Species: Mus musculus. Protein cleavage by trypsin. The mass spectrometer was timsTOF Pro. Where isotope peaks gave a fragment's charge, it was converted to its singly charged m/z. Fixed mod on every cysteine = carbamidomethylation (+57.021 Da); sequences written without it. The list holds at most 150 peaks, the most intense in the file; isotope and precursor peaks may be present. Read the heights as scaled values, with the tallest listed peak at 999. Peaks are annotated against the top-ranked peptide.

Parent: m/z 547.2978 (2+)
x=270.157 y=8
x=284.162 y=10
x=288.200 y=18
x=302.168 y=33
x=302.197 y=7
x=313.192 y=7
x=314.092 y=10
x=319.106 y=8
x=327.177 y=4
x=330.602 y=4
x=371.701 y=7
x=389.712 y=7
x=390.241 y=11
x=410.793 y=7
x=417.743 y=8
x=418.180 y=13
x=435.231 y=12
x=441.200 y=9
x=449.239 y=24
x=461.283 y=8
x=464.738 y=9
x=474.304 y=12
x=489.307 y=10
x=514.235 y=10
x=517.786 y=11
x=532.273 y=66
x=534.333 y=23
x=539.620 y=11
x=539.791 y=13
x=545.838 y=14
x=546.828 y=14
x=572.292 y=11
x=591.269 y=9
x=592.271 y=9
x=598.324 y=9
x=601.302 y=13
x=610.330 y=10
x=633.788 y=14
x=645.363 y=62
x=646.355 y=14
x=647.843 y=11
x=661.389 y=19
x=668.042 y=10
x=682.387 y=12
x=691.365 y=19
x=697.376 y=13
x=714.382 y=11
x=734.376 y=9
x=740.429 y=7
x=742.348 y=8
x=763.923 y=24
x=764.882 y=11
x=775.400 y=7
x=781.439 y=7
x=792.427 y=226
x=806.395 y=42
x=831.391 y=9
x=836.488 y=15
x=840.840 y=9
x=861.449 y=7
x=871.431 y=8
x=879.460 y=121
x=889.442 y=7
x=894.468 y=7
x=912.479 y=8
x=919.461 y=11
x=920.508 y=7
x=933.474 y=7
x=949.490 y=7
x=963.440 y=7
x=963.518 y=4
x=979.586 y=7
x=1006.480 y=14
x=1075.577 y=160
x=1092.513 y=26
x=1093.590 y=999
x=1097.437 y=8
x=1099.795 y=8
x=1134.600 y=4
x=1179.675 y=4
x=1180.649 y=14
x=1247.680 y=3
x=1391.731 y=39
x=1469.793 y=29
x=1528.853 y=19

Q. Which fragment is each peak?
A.
288.200: y2 +IR
532.273: y4 +ED
645.363: y5 +L
792.427: y6 +F
879.460: y7 +S
302.168: b2 +K(hib)S
449.239: b3 +F
691.365: b5 +LE
806.395: b6 +D
919.461: b7 +I
775.400: y6-NH3
861.449: y7-H2O
284.162: b2-H2O
1093.590: parent

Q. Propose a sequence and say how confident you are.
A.
1. K(hib)SFLEDIR (prob. 90%)

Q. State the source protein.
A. 6-phosphogluconate dehydrogenase, decarboxylating (Pgd, Q9DCD0), residues 317 to 324.

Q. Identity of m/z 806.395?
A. Ion: b6. m/z: 806.395. Corresponds to the first 6 residues (KSFLED), charge 1+.

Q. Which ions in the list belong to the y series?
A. y2, y4, y5, y6 and y7.